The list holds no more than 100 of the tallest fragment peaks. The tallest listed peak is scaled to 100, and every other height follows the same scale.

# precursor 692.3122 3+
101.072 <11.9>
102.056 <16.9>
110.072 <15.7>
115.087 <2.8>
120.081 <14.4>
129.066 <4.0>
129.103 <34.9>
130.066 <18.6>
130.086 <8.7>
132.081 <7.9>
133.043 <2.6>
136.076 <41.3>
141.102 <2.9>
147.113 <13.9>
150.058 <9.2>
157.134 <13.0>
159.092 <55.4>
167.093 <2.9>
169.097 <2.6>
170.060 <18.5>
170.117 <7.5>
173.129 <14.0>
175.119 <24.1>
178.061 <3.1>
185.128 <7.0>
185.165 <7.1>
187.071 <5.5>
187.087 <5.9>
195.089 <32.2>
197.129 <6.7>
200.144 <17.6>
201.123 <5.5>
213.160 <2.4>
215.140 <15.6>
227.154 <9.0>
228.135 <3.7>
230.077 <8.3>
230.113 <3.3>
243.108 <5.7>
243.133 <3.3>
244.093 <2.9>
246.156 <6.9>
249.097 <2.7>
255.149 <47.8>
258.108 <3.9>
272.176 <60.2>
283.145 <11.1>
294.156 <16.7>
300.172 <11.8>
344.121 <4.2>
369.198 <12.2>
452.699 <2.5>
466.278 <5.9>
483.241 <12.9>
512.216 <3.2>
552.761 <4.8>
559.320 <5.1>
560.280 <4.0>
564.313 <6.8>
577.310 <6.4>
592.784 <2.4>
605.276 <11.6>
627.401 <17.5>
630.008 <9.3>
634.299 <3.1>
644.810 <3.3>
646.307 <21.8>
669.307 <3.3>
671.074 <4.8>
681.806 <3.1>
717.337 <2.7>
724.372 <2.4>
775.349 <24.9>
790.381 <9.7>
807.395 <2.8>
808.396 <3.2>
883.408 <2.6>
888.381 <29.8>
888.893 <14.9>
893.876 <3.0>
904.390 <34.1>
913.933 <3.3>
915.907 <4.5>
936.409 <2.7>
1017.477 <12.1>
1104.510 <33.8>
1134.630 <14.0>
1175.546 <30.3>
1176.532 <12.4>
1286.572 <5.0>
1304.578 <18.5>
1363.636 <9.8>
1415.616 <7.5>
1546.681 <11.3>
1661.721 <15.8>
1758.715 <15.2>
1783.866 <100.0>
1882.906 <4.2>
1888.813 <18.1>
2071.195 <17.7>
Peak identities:
m/z 101.072: immonium Q
m/z 102.056: immonium E
m/z 110.072: immonium H
m/z 136.076: immonium Y
m/z 159.092: immonium W
m/z 173.129: int. SL-CO
m/z 175.119: y1+
m/z 201.123: int. SL
m/z 215.140: int. LE-CO
m/z 228.135: int. LN
m/z 230.077: int. ND
m/z 230.113: int. QE-CO
m/z 243.108: int. NQ
m/z 243.133: int. LE
m/z 258.108: int. QE
m/z 272.176: a2+
m/z 300.172: b2+
m/z 344.121: int. NDN
m/z 369.198: y2+
m/z 452.699: y6++
m/z 483.241: y3+
m/z 512.216: b4-NH3+
m/z 552.761: y8++
m/z 646.307: y4+
m/z 775.349: y5+
m/z 888.381: y14++
m/z 904.390: y6+
m/z 936.409: y15-NH3++
m/z 1017.477: y7+
m/z 1104.510: y8+
m/z 1175.546: y9+
m/z 1286.572: y10-H2O+
m/z 1304.578: y10+
m/z 1415.616: y11-NH3+
m/z 1546.681: y12+
m/z 1661.721: y13+
m/z 1758.715: y14-NH3+
Assignment: WLNDNQEASLEEYNH[+57.0215]R (high)
Mods: carbamidomethylation on H15
Calculated monoisotopic mass: 2073.9140 Da
Intensity explained: 48%
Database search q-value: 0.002
Protein match: Heat shock 70 kDa protein 4 (P11145)
Position in protein: 583-598
Taxon: Trypanosoma brucei
Neutral mass: 2073.915 Da

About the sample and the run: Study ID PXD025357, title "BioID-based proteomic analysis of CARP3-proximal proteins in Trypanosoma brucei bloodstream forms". Source organism: Trypanosoma brucei. Sample details: material: cells; time: bloodstream form. The enzyme used for digestion was trypsin. Instrument = Q Exactive. Multiply charged fragments may be listed at their singly charged m/z, since the data were charge-deconvoluted.